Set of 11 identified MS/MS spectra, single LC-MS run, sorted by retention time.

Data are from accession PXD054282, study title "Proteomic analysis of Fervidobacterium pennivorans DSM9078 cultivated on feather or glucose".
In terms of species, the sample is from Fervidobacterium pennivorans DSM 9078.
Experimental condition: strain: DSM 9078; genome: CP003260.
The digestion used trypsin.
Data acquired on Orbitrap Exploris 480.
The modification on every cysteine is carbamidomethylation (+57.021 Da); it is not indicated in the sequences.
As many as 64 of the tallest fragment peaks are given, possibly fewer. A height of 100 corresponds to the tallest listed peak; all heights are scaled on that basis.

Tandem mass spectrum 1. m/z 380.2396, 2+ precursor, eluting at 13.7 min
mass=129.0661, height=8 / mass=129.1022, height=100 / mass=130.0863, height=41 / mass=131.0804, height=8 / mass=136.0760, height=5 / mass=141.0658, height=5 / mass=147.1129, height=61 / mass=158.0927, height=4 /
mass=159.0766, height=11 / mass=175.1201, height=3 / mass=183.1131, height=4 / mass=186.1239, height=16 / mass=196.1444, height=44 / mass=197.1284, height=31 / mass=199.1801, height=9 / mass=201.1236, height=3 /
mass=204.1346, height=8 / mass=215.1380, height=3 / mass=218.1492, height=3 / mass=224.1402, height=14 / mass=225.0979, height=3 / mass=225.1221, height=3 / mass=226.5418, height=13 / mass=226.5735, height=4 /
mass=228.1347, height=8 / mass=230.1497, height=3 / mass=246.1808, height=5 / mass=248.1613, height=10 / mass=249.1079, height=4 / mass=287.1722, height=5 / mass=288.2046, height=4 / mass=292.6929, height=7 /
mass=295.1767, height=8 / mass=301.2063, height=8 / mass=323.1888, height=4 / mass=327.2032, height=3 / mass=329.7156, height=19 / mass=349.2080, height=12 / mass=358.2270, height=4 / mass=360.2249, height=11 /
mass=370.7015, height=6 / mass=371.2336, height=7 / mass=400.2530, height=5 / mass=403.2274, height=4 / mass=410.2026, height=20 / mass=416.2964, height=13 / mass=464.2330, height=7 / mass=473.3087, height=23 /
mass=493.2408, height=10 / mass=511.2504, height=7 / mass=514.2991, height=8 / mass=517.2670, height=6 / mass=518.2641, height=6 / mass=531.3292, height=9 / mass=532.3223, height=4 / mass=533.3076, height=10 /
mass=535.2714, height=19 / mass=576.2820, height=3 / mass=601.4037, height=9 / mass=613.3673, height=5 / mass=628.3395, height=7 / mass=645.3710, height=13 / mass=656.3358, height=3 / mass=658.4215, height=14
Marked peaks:
  147.1129 y1
  246.1808 y2
  360.2249 y3
  473.3087 y4
  601.4037 y5
  301.2063 y5(2+)
  658.4215 y6
  329.7156 y6(2+)
  159.0766 b2
  287.1722 b3
  400.2530 b4
  514.2991 b5
  613.3673 b6
  129.1022 y1-18
  130.0863 y1-17
  292.6929 y5-17(2+)
  141.0658 b2-18
  131.0804 a2
  371.2336 parent-18(2+)
  327.2032 INV internal
Best match: TGKINVK 99%
Intensity explained: 48%
Observed mass: 758.465 Da

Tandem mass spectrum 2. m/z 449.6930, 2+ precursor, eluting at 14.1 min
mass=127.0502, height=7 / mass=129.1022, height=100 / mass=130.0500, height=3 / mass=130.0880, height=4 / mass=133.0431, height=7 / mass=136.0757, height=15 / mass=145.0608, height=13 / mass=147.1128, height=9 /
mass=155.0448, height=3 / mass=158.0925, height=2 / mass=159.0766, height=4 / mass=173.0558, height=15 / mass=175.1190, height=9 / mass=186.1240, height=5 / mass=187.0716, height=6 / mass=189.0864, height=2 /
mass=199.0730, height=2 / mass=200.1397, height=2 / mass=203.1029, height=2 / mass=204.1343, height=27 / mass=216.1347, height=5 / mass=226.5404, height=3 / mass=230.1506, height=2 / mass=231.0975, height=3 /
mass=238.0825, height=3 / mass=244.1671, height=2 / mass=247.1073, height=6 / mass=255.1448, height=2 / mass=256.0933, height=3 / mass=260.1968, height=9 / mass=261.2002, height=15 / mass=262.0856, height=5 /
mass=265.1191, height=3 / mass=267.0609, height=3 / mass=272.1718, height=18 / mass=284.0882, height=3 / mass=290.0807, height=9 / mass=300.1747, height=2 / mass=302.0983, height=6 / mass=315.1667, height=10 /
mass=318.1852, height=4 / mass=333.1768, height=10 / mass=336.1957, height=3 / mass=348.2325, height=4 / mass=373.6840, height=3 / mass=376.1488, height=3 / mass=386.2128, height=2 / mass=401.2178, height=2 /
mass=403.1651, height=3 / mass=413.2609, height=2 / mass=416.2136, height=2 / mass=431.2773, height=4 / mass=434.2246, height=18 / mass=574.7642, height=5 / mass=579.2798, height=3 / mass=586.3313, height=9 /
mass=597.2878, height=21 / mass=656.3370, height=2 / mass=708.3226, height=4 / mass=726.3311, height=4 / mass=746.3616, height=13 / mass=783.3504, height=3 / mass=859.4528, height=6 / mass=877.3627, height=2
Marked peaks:
  147.1128 y1
  204.1343 y2
  333.1768 y3
  434.2246 y4
  597.2878 y5
  726.3311 y6
  783.3504 y7
  173.0558 b2
  302.0983 b3
  129.1022 y1-18
  130.0880 y1-17
  186.1240 y2-18
  315.1667 y3-18
  416.2136 y4-18
  579.2798 y5-18
  708.3226 y6-18
  155.0448 b2-18
  284.0882 b3-18
  145.0608 a2
  136.0757 Imm-Y
Best match: DGEYTEGK 99%
Intensity explained: 57%
Observed mass: 897.371 Da

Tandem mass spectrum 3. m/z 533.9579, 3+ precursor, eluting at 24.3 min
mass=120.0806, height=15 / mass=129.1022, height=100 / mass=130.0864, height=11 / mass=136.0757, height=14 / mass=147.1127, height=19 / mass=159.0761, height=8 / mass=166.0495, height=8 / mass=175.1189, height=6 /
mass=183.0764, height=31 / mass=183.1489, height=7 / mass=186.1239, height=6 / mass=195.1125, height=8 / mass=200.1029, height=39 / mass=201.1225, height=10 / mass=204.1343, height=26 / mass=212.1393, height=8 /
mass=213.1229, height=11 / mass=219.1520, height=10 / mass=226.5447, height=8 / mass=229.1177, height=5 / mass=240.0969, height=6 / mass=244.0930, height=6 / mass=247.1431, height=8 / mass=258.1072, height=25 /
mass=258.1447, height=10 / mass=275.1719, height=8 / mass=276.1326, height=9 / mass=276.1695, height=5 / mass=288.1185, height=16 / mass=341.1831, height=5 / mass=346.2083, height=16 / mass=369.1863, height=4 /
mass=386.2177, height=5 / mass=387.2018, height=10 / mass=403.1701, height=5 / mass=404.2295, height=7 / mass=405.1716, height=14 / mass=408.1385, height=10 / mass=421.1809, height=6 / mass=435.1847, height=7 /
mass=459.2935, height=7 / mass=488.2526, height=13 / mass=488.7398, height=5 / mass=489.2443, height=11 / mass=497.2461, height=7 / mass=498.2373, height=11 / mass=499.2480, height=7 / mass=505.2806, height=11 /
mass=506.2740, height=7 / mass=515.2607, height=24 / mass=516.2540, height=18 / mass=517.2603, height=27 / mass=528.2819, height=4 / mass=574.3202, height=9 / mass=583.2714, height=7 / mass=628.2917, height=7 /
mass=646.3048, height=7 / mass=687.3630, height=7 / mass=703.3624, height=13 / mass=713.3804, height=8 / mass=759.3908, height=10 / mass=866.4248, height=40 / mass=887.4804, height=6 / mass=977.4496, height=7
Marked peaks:
  147.1127 y1
  204.1343 y2
  517.2603 y5
  646.3048 y6
  759.3908 y7
  887.4804 y8
  713.3804 b6
  129.1022 y1-18
  130.0864 y1-17
  186.1239 y2-18
  499.2480 y5-18
  628.2917 y6-18
  583.2714 b5-17
  528.2819 parent-17(3+)
Best match: KVENEIKIEPTDGK 90%
Intensity explained: 30%
Observed mass: 1598.852 Da

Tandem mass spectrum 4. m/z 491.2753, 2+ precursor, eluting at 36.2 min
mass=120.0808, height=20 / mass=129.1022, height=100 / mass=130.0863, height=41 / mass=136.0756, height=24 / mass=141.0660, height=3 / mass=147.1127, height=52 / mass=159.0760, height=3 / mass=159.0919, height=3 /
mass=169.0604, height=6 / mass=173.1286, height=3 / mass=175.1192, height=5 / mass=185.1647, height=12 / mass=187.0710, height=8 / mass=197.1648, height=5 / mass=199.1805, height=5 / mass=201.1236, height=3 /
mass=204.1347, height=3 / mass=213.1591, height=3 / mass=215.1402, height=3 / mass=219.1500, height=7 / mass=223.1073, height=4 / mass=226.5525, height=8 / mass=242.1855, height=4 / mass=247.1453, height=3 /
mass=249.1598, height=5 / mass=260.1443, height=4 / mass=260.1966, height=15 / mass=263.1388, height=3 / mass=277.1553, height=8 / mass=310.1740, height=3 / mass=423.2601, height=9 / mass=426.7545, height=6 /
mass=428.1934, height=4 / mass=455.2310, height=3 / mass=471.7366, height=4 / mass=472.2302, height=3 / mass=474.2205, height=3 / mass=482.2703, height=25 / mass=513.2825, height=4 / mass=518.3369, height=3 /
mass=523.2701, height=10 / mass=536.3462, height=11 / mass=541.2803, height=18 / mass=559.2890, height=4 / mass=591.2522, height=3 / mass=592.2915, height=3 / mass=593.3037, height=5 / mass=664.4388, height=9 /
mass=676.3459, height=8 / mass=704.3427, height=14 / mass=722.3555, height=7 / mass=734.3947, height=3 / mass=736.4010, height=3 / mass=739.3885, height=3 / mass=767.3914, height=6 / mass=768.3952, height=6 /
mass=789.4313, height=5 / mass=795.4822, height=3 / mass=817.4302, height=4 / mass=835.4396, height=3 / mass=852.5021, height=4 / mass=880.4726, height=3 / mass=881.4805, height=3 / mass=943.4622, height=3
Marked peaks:
  147.1127 y1
  260.1966 y2
  423.2601 y3
  536.3462 y4
  664.4388 y5
  795.4822 y6
  852.5021 y7
  426.7545 y7(2+)
  187.0710 b2
  559.2890 b5
  722.3555 b6
  835.4396 b7
  129.1022 y1-18
  130.0863 y1-17
  242.1855 y2-18
  518.3369 y4-18
  169.0604 b2-18
  428.1934 b4-18
  541.2803 b5-18
  704.3427 b6-18
  817.4302 b7-18
  159.0760 a2
  482.2703 parent-18(2+)
  249.1598 LY-28 internal
  260.1443 MK internal
  277.1553 LY internal
  136.0756 Imm-Y
Best match: EGMKLYLK 99%
Intensity explained: 69%
Observed mass: 980.536 Da

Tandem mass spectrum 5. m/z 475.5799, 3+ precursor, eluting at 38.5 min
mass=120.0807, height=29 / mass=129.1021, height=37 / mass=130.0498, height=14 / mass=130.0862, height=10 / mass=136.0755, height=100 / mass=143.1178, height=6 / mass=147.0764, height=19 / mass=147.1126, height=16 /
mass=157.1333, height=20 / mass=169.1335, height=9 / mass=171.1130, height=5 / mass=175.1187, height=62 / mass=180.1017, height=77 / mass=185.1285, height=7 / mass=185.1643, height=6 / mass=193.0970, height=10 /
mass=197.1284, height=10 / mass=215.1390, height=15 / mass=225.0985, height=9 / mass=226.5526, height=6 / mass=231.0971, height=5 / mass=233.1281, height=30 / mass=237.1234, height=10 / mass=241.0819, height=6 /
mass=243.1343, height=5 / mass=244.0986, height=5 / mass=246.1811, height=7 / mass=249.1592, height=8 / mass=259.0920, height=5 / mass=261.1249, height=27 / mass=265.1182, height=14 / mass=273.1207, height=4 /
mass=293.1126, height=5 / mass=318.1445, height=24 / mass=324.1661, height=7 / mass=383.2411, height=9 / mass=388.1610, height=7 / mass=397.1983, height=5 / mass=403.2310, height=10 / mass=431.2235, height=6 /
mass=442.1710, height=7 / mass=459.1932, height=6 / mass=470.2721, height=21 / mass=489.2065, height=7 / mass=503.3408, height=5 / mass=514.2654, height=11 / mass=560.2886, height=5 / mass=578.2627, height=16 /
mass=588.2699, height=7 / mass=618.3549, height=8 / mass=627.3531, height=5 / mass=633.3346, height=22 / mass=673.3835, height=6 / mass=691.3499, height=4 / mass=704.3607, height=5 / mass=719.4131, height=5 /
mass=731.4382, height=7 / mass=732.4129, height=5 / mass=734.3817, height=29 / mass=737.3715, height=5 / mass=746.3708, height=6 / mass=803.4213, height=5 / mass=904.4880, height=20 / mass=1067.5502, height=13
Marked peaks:
  147.1126 y1
  246.1811 y2
  383.2411 y3
  470.2721 y4
  633.3346 y5
  734.3817 y6
  904.4880 y8
  1067.5502 y9
  261.1249 b2
  578.2627 b5
  691.3499 b6
  129.1021 y1-18
  130.0862 y1-17
  197.1284 b2-64
  514.2654 b5-64
  627.3531 b6-64
  318.1445 PYG internal
  324.1661 SHV internal
  388.1610 YSH internal
  489.2065 TYSH internal
  136.0755 Imm-Y
Best match: IM(+15.99)PYGITYSHVK 99%
Intensity explained: 45%
Observed mass: 1423.718 Da

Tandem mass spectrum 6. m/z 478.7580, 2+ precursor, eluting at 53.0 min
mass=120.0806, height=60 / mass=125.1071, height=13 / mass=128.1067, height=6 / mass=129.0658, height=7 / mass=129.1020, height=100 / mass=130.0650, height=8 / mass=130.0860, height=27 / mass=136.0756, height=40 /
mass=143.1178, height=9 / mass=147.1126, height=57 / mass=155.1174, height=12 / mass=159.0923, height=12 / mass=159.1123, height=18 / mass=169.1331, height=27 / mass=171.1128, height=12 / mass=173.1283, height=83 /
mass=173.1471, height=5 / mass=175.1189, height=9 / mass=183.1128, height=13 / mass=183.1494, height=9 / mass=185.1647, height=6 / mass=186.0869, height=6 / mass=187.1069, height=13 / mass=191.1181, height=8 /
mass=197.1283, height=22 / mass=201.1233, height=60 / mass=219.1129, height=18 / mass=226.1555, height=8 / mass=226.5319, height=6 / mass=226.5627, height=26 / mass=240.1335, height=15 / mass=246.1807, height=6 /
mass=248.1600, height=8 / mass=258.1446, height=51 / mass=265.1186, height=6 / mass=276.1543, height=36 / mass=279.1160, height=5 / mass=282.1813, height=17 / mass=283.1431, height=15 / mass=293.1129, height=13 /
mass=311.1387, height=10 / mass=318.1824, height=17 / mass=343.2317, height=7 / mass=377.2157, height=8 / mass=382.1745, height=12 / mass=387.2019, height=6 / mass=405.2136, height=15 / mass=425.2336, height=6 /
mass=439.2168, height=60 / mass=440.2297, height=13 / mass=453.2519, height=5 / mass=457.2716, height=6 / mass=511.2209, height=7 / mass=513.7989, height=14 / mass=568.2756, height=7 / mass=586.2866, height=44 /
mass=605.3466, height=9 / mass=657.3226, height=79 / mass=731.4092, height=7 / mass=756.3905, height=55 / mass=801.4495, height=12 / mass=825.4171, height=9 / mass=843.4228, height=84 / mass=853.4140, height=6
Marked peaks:
  147.1126 y1
  276.1543 y2
  439.2168 y3
  586.2866 y4
  657.3226 y5
  756.3905 y6
  843.4228 y7
  201.1233 b2
  129.1020 y1-18
  130.0860 y1-17
  258.1446 y2-18
  568.2756 y4-18
  825.4171 y7-18
  183.1128 b2-18
  282.1813 b3-18
  173.1283 a2
  143.1178 VA-28 internal
  159.1123 SV-28 internal
  171.1128 VA internal
  187.1069 SV internal
  191.1181 AF-28 internal
  219.1129 AF internal
  265.1186 YE-28 internal
  283.1431 FY-28 internal
  293.1129 YE internal
  311.1387 FY internal
  318.1824 VAF internal
  382.1745 AFY internal
  405.2136 SVAF internal
  511.2209 AFYE internal
  120.0806 Imm-F
  136.0756 Imm-Y
Best match: LSVAFYEK 99%
Intensity explained: 77%
Observed mass: 955.501 Da

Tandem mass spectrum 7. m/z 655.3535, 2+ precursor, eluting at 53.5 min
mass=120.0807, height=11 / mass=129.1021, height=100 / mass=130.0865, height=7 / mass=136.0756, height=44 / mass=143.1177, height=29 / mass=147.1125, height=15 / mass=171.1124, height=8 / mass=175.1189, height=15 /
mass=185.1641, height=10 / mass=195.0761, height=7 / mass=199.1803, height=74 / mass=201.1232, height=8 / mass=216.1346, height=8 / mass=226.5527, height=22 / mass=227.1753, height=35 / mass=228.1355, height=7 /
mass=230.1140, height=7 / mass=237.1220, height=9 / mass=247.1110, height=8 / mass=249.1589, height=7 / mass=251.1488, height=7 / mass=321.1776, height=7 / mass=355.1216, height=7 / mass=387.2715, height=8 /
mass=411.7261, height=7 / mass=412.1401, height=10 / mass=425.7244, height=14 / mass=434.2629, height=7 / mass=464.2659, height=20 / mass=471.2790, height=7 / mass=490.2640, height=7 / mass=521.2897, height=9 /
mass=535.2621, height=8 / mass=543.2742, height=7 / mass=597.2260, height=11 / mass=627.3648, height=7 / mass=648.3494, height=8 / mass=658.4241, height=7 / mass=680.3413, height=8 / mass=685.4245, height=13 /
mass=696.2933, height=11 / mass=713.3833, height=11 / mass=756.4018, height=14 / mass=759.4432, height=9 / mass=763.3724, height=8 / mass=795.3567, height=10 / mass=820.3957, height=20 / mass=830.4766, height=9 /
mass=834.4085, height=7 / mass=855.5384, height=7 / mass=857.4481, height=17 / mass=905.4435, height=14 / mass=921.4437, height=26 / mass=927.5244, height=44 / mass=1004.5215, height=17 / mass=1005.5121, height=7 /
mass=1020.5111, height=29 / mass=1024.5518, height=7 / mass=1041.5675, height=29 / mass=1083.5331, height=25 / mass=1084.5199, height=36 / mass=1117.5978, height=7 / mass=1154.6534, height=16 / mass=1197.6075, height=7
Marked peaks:
  147.1125 y1
  321.1776 y3
  434.2629 y4
  1083.5331 y10
  227.1753 b2
  129.1021 y1-18
  130.0865 y1-17
  216.1346 y2-18
  199.1803 a2
  136.0756 Imm-Y
Best match: ILGSDYQVISSK 90%
Intensity explained: 32%
Observed mass: 1308.692 Da
Likely interfering peptide: GIKGEDIHIVANMVQNTK, charge 3, m/z 656.35; its peaks: b2 171.1124, y4 490.2640, b7 713.3833, y9 1004.5215, y10 1117.5978

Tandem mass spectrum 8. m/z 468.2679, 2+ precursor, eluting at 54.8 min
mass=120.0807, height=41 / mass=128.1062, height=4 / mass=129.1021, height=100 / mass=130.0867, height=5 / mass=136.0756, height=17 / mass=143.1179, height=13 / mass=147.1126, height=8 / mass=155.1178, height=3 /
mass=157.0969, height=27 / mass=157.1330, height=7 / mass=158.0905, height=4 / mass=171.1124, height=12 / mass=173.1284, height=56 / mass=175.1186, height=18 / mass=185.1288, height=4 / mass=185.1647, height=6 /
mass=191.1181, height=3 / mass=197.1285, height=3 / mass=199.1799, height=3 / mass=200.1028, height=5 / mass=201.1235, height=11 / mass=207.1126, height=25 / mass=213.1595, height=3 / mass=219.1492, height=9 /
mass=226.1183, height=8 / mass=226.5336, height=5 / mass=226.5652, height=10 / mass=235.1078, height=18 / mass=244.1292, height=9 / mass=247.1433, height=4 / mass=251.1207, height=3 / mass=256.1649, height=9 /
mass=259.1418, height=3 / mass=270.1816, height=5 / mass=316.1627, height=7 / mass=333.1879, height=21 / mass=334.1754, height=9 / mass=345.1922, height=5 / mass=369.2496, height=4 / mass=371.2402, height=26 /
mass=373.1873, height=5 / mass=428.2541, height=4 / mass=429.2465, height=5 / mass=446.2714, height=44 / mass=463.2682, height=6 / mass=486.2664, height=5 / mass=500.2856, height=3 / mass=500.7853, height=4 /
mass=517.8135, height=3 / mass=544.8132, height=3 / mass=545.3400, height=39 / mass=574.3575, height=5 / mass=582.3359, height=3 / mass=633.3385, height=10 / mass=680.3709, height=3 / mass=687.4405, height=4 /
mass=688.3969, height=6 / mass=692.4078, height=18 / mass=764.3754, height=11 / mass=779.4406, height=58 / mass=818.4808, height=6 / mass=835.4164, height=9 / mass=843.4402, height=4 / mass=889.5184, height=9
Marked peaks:
  175.1186 y1
  333.1879 y3
  446.2714 y4
  545.3400 y5
  692.4078 y6
  779.4406 y7
  157.0969 b2
  244.1292 b3
  158.0905 y1-17
  259.1418 y2-17
  316.1627 y3-17
  429.2465 y4-17
  226.1183 b3-18
  373.1873 b4-18
  129.1021 a2
  143.1179 IG-28 internal
  171.1124 IG internal
  185.1647 VI-28 internal
  207.1126 SF-28 internal
  213.1595 VI internal
  219.1492 FV-28 internal
  235.1078 SF internal
  247.1433 FV internal
  270.1816 VIG internal
  334.1754 VSF internal
  120.0807 Imm-F
Best match: GVSFVIGTR 99%
Intensity explained: 64%
Observed mass: 934.521 Da

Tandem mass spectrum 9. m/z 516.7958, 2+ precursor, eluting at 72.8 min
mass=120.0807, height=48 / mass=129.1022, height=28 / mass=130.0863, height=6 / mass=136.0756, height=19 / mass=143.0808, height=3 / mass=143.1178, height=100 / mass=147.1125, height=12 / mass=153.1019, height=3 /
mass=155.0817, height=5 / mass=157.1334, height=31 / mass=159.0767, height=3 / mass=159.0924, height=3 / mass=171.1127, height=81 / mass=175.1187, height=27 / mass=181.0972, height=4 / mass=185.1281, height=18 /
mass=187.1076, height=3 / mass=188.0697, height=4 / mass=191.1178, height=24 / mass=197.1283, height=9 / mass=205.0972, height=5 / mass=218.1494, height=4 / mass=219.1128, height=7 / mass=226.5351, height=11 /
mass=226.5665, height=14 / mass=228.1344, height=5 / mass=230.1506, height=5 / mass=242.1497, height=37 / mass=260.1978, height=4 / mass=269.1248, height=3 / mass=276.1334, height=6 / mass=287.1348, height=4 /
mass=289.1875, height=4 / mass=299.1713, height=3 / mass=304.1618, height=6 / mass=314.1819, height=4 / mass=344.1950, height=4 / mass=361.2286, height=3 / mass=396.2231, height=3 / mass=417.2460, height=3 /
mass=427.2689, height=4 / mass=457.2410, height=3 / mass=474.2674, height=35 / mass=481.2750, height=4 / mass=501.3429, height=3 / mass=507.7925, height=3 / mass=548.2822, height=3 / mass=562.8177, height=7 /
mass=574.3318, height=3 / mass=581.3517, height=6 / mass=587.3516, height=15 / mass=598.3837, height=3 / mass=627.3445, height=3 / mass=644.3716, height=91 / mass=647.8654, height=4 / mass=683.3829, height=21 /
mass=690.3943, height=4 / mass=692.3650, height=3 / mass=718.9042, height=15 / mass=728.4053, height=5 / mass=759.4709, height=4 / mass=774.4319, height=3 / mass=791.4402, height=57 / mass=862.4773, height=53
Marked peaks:
  175.1187 y1
  304.1618 y2
  417.2460 y3
  474.2674 y4
  587.3516 y5
  644.3716 y6
  791.4402 y7
  396.2231 y7(2+)
  862.4773 y8
  171.1127 b2
  242.1497 b3
  287.1348 y2-17
  457.2410 y4-17
  627.3445 y6-17
  153.1019 b2-18
  143.1178 a2
  507.7925 parent-18(2+)
  157.1334 LA-28 internal
  185.1281 LA internal
  191.1178 AF-28 internal
  205.0972 FG internal
  219.1128 AF internal
  228.1344 GLG internal
  276.1334 AFG internal
  120.0807 Imm-F
Best match: GLAFGLGIER 99%
Intensity explained: 73%
Observed mass: 1031.577 Da

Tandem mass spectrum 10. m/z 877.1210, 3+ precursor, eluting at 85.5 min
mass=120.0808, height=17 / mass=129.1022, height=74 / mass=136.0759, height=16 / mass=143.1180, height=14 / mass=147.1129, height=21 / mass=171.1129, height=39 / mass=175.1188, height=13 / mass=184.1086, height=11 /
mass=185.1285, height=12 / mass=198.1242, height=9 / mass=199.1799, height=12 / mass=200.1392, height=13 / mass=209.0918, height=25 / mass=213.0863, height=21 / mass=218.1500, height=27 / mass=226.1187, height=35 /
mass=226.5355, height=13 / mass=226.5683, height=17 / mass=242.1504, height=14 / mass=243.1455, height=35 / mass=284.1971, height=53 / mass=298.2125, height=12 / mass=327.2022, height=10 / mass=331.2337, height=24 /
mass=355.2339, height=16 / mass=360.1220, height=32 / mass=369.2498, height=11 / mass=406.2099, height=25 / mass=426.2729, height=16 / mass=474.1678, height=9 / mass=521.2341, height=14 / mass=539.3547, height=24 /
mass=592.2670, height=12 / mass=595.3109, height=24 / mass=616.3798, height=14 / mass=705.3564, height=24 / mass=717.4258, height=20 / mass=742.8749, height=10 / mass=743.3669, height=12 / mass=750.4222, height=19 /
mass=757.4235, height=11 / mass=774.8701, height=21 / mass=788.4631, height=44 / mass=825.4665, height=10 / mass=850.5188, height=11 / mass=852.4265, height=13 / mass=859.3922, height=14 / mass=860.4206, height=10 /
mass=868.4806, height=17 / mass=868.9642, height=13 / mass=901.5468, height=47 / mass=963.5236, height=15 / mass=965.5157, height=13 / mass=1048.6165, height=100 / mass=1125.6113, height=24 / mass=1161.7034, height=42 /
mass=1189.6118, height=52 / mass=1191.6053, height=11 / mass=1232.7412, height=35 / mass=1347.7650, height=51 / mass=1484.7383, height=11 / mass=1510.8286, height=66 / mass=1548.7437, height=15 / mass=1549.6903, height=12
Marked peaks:
  147.1129 y1
  218.1500 y2
  331.2337 y3
  963.5236 y9
  1189.6118 y11
  595.3109 y11(2+)
  1548.7437 y14
  774.8701 y14(2+)
  171.1129 b2
  284.1971 b3
  539.3547 b6
  129.1022 y1-18
  200.1392 y2-18
  1125.6113 y11-64
  1484.7383 y14-64
  143.1180 a2
  242.1504 AAV internal
  298.2125 ALI internal
  355.2339 IAAV internal
  360.1220 PDM(+15.99) internal
  369.2498 ALIA internal
  474.1678 NPDM(+15.99) internal
Best match: VALIAAVETVNPDM(+15.99)PETM(+15.99)EAAIIAK 90%
Intensity explained: 37%
Observed mass: 2628.341 Da

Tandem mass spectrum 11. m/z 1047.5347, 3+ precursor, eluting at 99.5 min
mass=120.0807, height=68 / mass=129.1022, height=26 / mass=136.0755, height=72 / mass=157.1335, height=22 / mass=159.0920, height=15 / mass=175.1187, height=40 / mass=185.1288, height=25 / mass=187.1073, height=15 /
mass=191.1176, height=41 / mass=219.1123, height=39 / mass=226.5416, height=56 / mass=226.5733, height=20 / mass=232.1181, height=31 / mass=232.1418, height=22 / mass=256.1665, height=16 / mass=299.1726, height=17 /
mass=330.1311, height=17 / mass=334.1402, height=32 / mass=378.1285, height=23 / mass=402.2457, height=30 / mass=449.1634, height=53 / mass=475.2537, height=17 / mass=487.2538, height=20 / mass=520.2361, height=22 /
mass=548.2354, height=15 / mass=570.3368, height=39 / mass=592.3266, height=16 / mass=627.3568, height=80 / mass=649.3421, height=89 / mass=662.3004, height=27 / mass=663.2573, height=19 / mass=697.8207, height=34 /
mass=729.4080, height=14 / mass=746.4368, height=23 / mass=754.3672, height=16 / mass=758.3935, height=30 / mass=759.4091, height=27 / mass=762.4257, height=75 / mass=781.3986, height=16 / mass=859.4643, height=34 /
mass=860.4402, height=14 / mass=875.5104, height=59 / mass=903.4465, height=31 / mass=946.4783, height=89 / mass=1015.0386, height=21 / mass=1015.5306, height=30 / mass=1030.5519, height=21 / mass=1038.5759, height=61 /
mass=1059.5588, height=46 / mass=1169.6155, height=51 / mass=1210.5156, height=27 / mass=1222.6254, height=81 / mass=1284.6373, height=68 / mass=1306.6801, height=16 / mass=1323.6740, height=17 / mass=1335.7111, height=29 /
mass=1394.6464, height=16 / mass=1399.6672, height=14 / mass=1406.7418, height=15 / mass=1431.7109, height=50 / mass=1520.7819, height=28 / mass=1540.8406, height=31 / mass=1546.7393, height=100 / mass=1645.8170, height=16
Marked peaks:
  175.1187 y1
  570.3368 y5
  627.3568 y6
  758.3935 y7
  946.4783 y9
  1059.5588 y10
  1222.6254 y11
  1335.7111 y12
  1406.7418 y13
  1520.7819 y14
  487.2538 b5
  1210.5156 b11
  1394.6464 b13
  1038.5759 y19-18(2+)
  299.1726 INA internal
  136.0755 Imm-Y
Best match: ATSNICSNQAYIALINAIYLSTMGPQGLR 90%
Intensity explained: 31%
Observed mass: 3139.582 Da